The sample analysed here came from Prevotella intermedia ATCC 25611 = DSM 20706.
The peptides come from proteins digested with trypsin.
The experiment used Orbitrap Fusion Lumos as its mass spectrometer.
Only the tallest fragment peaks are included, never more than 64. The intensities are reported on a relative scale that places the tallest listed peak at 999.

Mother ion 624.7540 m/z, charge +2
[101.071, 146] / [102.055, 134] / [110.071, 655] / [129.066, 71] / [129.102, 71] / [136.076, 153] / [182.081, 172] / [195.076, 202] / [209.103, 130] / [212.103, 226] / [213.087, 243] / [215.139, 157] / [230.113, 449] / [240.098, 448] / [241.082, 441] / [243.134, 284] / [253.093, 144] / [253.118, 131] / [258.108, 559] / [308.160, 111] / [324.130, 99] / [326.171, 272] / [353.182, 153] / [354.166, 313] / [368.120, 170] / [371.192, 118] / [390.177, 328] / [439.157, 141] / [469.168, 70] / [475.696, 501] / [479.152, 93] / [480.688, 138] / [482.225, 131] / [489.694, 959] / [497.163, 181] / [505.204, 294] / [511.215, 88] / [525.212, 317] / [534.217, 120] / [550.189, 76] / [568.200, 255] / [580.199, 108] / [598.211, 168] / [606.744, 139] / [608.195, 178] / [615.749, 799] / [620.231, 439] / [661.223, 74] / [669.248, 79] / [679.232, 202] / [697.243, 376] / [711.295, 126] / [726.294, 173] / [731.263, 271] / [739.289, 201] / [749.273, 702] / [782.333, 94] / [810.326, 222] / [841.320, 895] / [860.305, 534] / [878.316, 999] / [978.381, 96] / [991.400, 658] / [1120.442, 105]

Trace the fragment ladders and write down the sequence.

The 2+ precursor at m/z 624.7540 corresponds to a neutral mass of 1247.493 Da.

y series (read from the C-terminus; start 19.018, water plus a proton):
y1 182.081: +163.063 = Y
y2 253.118: +71.037 = A
y3 390.177: +137.059 = H
y4 505.204: +115.027 = D
y5 620.231: +115.027 = D
y6 749.273: +129.042 = E
y7 878.316: +129.043 = E
y8 991.400: +113.084 = L/I
y9 1120.442: +129.042 = E
From the final y ion to the whole peptide (MH+): 128.06 = Q

b series | from N-terminus | start H+ (1.007):
b2 258.108: +257.101 = maybe A + W, or C(+57.02) + P, or E + Q; order not shown
b3 371.192: +113.084 = L/I

For the matched peptide, QEIEEDDHAY, the calculated mass is 1247.494 Da. The steps do not tell L from I, so the letters chosen there are not shown by the ladders.

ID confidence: 0.99
Matched peaks:
| m/z | ion |
|---|---|
| 101.071 | a1 |
| 102.055 | immonium E |
| 110.071 | immonium H |
| 136.076 | immonium Y |
| 182.081 | y1 |
| 209.103 | int. HA |
| 215.139 | int. EI-CO |
| 230.113 | a2 |
| 240.098 | b2-H2O |
| 241.082 | b2-NH3 |
| 243.134 | int. EI |
| 253.093 | int. DH |
| 253.118 | y2 |
| 258.108 | b2 |
| 324.130 | int. DHA |
| 353.182 | b3-H2O |
| 354.166 | b3-NH3 |
| 368.120 | int. DDH |
| 371.192 | b3 |
| 390.177 | y3 |
| 439.157 | int. DDHA |
| 482.225 | b4-H2O |
| 489.694 | b8-H2O++ |
| 497.163 | int. EDDH |
| 505.204 | y4 |
| 525.212 | b9-H2O++ |
| 534.217 | b9++ |
| 615.749 | precursor-H2O++ |
| 620.231 | y5 |
| 726.294 | b6-H2O |
| 731.263 | y6-H2O |
| 749.273 | y6 |
| 841.320 | b7-H2O |
| 860.305 | y7-H2O |
| 878.316 | y7 |
| 978.381 | b8-H2O |
| 991.400 | y8 |
| 1120.442 | y9 |